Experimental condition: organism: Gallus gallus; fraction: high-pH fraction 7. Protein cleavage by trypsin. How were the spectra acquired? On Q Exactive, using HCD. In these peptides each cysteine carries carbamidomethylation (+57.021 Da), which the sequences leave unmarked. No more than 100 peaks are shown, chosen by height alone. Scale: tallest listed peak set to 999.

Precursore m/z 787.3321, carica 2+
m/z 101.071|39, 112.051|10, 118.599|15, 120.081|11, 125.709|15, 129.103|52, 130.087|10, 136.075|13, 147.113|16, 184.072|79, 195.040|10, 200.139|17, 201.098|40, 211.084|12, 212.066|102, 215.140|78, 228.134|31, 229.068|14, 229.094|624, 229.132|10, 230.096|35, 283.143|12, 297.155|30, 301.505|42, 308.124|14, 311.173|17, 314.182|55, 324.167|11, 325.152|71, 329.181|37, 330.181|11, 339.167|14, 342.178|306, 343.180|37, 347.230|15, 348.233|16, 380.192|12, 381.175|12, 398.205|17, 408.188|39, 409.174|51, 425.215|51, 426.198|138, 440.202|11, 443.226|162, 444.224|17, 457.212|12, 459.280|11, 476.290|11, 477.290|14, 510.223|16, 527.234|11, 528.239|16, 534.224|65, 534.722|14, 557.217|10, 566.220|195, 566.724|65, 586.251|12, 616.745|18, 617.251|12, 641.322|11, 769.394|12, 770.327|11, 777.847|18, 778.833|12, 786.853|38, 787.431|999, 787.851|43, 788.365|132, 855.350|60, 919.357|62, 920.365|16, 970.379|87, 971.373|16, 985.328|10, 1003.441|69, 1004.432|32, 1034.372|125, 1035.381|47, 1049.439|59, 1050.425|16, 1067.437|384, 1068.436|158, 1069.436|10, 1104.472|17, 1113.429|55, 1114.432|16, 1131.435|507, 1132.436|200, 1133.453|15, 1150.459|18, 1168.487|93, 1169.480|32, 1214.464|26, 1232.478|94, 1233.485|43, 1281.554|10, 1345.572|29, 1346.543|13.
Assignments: 129.103 [y1-H2O], 130.087 [y1-NH3], 136.075 [immonium Y], 147.113 [y1], 200.139 [NI-CO internal], 201.098 [a2], 211.084 [b2-H2O], 212.066 [b2-NH3], 215.140 [IT internal], 228.134 [NI internal], 229.094 [b2], 230.096 [b2 13C], 311.173 [NIT-H2O internal], 314.182 [a3], 324.167 [b3-H2O], 325.152 [b3-NH3], 329.181 [NIT internal], 330.181 [NIT internal 13C], 342.178 [b3], 343.180 [b3 13C], 425.215 [b4-H2O], 426.198 [b4-NH3], 443.226 [b4], 457.212 [y3], 534.224 [y9-CH4SO++], 534.722 [y9-CH4SO++ 13C], 557.217 [y9-H2O++], 566.220 [y9++], 566.724 [y9++ 13C], 586.251 [y4], 616.745 [y10++], 617.251 [y10++ 13C], 919.357 [y7], 920.365 [y7 13C], 970.379 [y8-CH4SO], 1034.372 [y8], 1035.381 [y8 13C], 1067.437 [y9-CH4SO], 1068.436 [y9-CH4SO 13C], 1069.436 [y9-CH4SO 13C2], 1113.429 [y9-H2O], 1114.432 [y9-H2O 13C], 1131.435 [y9], 1132.436 [y9 13C], 1168.487 [y10-CH4SO], 1214.464 [y10-H2O], 1232.478 [y10], 1233.485 [y10 13C], 1345.572 [y11]
Interpretation: NNITPDGM(+15.99)EEM(+15.99)YK - 99%
Chemical formula: C64H100N16O26S2; Monoisotopic mass: 1572.6436 Da; Error: +3.8 ppm; Share of listed intensity explained: 66%; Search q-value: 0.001; Protein match: Large ribosomal subunit protein uL18 (RPL5, P22451); Residues: 229-241; Order not fixed by the main ion series: G7-E9, M11-Y12